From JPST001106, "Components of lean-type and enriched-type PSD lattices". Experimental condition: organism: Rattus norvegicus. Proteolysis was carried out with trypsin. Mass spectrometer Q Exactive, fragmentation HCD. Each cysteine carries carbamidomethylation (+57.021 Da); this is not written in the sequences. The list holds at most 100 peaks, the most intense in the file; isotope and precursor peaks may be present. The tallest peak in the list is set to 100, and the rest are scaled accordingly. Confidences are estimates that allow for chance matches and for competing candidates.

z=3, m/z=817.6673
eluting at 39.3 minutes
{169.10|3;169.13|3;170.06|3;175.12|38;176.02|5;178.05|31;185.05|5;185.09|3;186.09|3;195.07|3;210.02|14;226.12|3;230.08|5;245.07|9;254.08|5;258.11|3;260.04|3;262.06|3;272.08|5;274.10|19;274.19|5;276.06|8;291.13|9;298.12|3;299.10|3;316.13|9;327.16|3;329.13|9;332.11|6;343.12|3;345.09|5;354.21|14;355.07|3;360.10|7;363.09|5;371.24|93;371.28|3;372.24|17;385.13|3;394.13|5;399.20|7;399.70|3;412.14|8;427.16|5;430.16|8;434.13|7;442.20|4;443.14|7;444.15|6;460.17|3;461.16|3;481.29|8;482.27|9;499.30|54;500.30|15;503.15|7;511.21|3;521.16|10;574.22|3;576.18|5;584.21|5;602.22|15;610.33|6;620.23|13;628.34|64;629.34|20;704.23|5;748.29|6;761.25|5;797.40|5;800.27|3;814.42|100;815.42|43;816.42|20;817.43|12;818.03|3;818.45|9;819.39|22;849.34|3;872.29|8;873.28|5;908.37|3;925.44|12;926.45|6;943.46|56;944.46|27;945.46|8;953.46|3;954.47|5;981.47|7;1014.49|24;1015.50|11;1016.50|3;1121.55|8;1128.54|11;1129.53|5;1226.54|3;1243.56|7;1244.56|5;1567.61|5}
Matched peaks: [(175.12, "y1"), (186.09, "internal NA"), (226.12, "internal QP"), (230.08, "internal DN"), (245.07, "internal DE"), (258.11, "internal EQ"), (274.10, "b3"), (274.19, "y2"), (276.06, "internal DC"), (332.11, "internal TDD"), (345.09, "internal DCS-18"), (354.21, "y3-17"), (360.10, "internal DDE"), (363.09, "internal DCS"), (371.24, "y3"), (372.24, "y3 iso1"), (399.20, "y6-17(2+)"), (399.70, "y6-17(2+) iso1"), (430.16, "internal EDNA"), (434.13, "b4"), (460.17, "internal QTDD"), (481.29, "y4-18"), (482.27, "y4-17"), (499.30, "y4"), (500.30, "y4 iso1"), (503.15, "b5-18"), (521.16, "b5"), (602.22, "b6-18"), (610.33, "y5-18"), (620.23, "b6"), (628.34, "y5"), (629.34, "y5 iso1"), (748.29, "b7"), (814.42, "y6"), (815.42, "y6 iso1"), (816.42, "y6 iso2"), (817.43, "y6 iso3"), (849.34, "b8"), (925.44, "y7-18"), (926.45, "y7-18 iso1"), (943.46, "y7"), (944.46, "y7 iso1"), (945.46, "y7 iso2"), (1014.49, "y8"), (1015.50, "y8 iso1"), (1016.50, "y8 iso2"), (1128.54, "y9"), (1129.53, "y9 iso1"), (1226.54, "y10-17"), (1243.56, "y10"), (1244.56, "y10 iso1")]
Putative IDs:
#1 SADCSVQTDDEDNAEWEQPVR - 0.99
Modified residues: only the fixed ones
Chemical formula: C98H147N29O43S
Share of listed intensity explained: 75%
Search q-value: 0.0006
Measured neutral mass: 2449.980 Da
Order not fixed by the main ion series: S1-D3, D9-E11